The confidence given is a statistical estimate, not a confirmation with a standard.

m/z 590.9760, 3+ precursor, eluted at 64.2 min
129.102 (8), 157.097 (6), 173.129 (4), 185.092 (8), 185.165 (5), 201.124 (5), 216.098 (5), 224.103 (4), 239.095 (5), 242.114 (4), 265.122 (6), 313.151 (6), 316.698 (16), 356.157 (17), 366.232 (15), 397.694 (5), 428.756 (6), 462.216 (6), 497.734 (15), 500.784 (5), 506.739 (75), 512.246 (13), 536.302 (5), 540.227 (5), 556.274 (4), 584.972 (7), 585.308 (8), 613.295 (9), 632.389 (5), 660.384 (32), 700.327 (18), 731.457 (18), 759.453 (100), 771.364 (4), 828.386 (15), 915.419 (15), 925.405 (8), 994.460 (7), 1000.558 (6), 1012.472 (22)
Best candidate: GVFRSIVPSGASTGVHEA
Certainty: near certain, 99%
PTMs: none; Theoretical neutral mass: 1769.9060 Da; Source protein: Enolase 1 (ENO1, P00924); Protein's organism: Saccharomyces cerevisiae; Observed mass: 1769.906 Da; Termini: one end was not made by the enzyme
Fragment matches:
759.453: b7
506.739: y11²⁺
660.384: b6
1012.472: y11
700.327: y7
731.457: a7
356.157: y3
497.734: y11-H2O²⁺
828.386: y9
915.419: y10
512.246: y5
613.295: y6
585.308: parent-H2O³⁺ iso1
129.102: a2
185.092: int. PS
994.460: y11-H2O
584.972: parent-H2O³⁺
313.151: int. PSGA
157.097: b2
1000.558: b10
428.756: b8²⁺
216.098: int. SGA
632.389: a6
536.302: b11²⁺
201.124: int. SI
500.784: b10²⁺
242.114: int. PSG
173.129: int. SI-CO
224.103: int. PSG-H2O
556.274: y12²⁺
771.364: y8

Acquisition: Taxonomy: Homo sapiens. Recorded for this sample: run type: fraction series; strain: N/TERT-1 keratinocytes; material: cells; medium: Keratinocyte Serum-free Medium; extract: Jacalin LWAC O-GalNAc glycopeptide enrichment after neuraminidase; fraction: high pH fraction 4. Proteolysis was carried out with trypsin. Data acquired on Orbitrap Fusion Lumos.